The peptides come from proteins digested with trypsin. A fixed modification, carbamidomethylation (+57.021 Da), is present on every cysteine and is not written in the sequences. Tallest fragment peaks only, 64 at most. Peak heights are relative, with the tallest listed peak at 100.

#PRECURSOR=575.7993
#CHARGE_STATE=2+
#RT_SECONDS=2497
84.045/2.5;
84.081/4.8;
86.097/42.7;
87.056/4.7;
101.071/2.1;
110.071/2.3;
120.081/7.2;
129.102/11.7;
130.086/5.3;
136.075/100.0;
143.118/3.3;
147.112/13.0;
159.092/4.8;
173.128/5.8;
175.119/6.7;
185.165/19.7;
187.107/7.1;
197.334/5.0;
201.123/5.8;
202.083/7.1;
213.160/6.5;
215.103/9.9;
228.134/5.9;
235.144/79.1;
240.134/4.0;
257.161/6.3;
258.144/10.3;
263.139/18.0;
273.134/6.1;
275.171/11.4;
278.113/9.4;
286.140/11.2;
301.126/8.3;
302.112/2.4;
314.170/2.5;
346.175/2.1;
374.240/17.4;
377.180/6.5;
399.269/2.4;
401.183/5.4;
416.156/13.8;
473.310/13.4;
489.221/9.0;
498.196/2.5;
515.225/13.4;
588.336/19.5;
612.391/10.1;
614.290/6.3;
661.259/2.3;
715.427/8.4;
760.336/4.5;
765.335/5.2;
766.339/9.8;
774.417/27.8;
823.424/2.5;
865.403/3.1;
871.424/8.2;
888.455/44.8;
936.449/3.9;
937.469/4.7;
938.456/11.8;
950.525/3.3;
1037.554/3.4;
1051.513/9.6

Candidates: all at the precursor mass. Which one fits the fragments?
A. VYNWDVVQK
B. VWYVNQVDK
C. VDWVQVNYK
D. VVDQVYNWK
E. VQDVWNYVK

Final answer: A, VYNWDVVQK.

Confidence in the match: 0.99
Labelled peaks: 147.112 y1 +K | 275.171 y2 +Q | 374.240 y3 +V | 473.310 y4 +V | 588.336 y5 +D | 774.417 y6 +W | 888.455 y7 +N | 1051.513 y8 +Y | 263.139 b2 +VY | 377.180 b3 +N | 129.102 y1-H2O | 130.086 y1-NH3 | 257.161 y2-H2O | 258.144 y2-NH3 | 871.424 y7-NH3 | 661.259 b5-NH3 | 760.336 b6-NH3 | 235.144 a2 | 187.107 internal-DV-CO | 215.103 internal-DV | 228.134 internal-VQ | 278.113 internal-YN | 302.112 internal-WD | 314.170 internal-DVV | 401.183 internal-WDV | 416.156 internal-NWD | 515.225 internal-NWDV | 84.045 immonium Q-NH3 | 84.081 immonium K-NH3 | 87.056 immonium N | 101.071 immonium Q | 136.075 immonium Y | 159.092 immonium W